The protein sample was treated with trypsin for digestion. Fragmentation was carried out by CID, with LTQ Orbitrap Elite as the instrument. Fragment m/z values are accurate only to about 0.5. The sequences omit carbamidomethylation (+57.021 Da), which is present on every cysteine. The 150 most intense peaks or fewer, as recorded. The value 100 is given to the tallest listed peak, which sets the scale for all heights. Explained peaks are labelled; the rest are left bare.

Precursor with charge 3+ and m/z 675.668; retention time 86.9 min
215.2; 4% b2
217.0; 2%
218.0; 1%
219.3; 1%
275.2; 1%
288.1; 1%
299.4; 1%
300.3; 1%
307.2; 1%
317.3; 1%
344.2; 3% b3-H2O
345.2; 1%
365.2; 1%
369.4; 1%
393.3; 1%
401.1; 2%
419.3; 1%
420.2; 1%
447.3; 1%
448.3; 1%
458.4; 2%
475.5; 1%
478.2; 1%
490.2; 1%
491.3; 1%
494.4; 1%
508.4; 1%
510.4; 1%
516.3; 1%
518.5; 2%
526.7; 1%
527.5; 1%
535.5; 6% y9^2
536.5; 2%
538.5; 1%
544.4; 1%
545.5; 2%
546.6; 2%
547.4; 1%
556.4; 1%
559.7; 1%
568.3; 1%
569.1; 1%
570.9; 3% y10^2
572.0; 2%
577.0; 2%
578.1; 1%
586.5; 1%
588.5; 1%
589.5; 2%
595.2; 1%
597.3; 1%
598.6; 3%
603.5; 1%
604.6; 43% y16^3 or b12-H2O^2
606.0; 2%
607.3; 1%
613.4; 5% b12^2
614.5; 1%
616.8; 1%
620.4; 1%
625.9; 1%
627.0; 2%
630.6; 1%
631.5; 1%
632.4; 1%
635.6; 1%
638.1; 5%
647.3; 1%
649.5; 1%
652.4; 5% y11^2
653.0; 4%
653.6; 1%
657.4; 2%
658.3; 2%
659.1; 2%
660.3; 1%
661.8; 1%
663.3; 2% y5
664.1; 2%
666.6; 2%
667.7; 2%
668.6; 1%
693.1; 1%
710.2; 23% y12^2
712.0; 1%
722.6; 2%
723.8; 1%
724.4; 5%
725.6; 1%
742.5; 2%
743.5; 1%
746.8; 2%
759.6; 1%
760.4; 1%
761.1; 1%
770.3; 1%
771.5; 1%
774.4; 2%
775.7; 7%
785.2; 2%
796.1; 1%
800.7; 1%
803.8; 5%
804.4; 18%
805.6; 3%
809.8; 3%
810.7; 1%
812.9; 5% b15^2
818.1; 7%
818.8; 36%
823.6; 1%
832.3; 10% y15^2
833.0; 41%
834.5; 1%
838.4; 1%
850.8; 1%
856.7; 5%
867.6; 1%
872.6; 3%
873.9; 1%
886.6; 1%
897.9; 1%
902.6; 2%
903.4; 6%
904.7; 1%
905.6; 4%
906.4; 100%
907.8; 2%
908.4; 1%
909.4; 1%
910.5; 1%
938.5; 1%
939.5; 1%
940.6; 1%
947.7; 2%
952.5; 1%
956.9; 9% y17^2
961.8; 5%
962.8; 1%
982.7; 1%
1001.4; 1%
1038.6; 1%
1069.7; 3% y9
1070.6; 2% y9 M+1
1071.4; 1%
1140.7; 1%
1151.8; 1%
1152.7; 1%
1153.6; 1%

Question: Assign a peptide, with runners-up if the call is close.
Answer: LTFGGMDYAPTAHFDLLR
Assignment confidence: 99%
Other possibilities: none close